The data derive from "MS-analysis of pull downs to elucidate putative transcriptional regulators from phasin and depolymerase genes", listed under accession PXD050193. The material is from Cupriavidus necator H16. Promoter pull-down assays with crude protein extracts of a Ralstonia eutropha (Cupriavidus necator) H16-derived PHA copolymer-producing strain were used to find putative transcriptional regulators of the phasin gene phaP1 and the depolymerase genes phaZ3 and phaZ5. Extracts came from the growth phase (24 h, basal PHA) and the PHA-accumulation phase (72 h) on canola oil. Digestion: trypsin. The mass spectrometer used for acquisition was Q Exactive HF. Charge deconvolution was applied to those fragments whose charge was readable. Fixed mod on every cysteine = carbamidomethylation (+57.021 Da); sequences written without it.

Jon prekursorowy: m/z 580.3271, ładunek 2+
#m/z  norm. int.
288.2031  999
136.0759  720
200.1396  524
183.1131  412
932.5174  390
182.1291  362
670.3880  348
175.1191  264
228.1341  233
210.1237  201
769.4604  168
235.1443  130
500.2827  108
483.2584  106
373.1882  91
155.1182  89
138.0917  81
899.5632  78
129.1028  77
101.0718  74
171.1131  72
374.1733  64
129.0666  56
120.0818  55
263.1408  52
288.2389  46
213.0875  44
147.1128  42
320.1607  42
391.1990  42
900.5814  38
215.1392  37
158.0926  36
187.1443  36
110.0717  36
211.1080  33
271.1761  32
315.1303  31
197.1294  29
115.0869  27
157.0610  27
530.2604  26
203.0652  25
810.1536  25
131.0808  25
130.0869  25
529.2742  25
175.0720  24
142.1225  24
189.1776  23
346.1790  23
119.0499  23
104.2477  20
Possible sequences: {"QVYVGLPDIR": 0.99}
Monoisotopic mass: 1158.6397 Da
Mass error: -0.1 ppm
Bond coverage: 6 of 9
From protein: ATP-dependent zinc metalloprotease FtsH (ftsH, Q0K8Y5)
Location: 318-327
Protein's organism: Cupriavidus necator
Order not shown by the fragments: Q1-V2, G5-L6, P7-D8
Ion assignments: a1 = 101.0718, Imm-Y = 136.0759, y1-NH3 = 158.0926, internal-GL = 171.1131, y1 = 175.1191, a2 = 200.1396, b2-H2O = 210.1237, b2-NH3 = 211.1080, internal-PD = 213.0875, b2 = 228.1341, internal-VY-CO = 235.1443, internal-VY = 263.1408, y2-NH3 = 271.1761, y2 = 288.2031, internal-YVG = 320.1607, b3-H2O = 373.1882, b3-NH3 = 374.1733, b3 = 391.1990, y4-NH3 = 483.2584, y4 = 500.2827, b5-H2O = 529.2742, b5-NH3 = 530.2604, y6 = 670.3880, y7 = 769.4604, y8 = 932.5174